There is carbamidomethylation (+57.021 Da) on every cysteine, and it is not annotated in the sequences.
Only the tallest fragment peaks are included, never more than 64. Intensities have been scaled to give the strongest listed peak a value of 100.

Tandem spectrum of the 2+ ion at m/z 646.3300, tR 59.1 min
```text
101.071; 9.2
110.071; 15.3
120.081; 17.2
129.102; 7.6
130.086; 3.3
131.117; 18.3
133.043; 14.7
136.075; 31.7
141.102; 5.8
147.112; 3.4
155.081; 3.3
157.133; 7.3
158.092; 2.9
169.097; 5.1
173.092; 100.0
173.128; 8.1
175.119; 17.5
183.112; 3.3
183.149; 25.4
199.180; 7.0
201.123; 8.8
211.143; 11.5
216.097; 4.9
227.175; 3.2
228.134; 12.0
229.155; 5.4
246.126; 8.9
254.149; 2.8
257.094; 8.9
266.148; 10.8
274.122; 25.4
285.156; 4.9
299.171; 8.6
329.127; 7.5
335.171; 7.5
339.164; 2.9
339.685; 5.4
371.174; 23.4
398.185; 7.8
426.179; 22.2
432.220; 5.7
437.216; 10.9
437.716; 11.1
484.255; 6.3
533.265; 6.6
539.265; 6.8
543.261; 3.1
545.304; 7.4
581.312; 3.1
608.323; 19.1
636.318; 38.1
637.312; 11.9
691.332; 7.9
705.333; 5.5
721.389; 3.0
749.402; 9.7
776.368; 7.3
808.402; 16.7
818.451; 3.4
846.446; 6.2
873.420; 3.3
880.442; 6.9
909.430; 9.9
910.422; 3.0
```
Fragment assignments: 173.092 [y2] | 543.261 [y5] | 808.402 [y8] | 274.122 [b2] | 371.174 [b3] | 484.255 [b4] | 581.312 [b5] | 749.402 [b7] | 909.430 [b8] | 155.081 [y2-H2O] | 246.126 [a2] | 266.148 [int PPA] | 329.127 [int PAC] | 426.179 [int PPAC] | 539.265 [int PACPL] | 636.318 [int PLPPAC] | 133.043 [immonium C(cam)]
Match: LCPLPPACPLPG, 99%
Formula: C58H94N14O15S2
Precursor mass error: -0.8 ppm
Explained intensity: 44%
Backbone bonds with an ion: 7 of 11
Protein: Mucin-5AC (MUC5AC, P98088)
Species: Homo sapiens
Order not fixed by the main ion series: L1-C2, P6-A7, P9-L10, P11-G12

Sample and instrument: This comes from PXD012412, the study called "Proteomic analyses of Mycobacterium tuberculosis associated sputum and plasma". Species listed for the study: Mycobacterium tuberculosis and Homo sapiens. Proteolysis: trypsin. The instrument in this experiment was Q Exactive; ions were fragmented by HCD.